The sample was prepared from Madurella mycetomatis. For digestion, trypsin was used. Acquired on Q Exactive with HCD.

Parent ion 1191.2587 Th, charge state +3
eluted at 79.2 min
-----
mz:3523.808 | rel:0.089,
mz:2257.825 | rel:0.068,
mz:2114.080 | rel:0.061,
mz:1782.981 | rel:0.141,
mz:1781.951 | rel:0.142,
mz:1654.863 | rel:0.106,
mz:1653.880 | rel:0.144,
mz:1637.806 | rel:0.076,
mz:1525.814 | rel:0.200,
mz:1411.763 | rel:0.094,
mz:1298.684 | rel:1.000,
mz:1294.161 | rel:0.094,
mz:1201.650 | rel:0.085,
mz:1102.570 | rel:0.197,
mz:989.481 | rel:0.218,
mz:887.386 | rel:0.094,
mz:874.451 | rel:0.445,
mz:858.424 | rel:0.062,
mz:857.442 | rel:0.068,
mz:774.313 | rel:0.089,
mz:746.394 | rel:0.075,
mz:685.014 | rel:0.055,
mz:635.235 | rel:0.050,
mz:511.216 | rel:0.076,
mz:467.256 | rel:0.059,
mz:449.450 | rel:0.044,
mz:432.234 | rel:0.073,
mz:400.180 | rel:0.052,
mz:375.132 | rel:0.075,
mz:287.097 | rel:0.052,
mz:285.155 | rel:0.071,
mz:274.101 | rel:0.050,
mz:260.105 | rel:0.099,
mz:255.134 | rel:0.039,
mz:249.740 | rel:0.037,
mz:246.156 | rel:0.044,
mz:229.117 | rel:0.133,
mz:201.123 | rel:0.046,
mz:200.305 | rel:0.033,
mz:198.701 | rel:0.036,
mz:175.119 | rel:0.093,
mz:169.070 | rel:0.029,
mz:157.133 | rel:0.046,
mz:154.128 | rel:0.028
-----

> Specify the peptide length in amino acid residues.
It contains 32 residues.

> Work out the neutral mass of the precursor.
M = (m/z − 1.00728) × 3 = 3570.754 Da.

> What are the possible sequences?
LDMQDGNIVAMTETGDVKQNLPVIDQSNLWAR (secure, 99%)

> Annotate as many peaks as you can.
- y1, 175.119
- a2, 201.123
- b2, 229.117
- y2, 246.156
- MQ internal, 260.105
- TGD internal, 274.101
- GNI internal, 285.155
- DGN internal, 287.097
- DMQ internal, 375.132
- DGNI internal, 400.180
- y3, 432.234
- y6, 746.394
- b7, 774.313
- y7-NH3, 857.442
- y7, 874.451
- b8, 887.386
- y8, 989.481
- y9, 1102.570
- y10, 1201.650
- y11, 1298.684
- y12, 1411.763
- y13, 1525.814
- y14, 1653.880
- y15, 1781.951

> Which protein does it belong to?
Woronin body major protein (MMYC01_210420, A0A175VPL2), residues 326 to 357.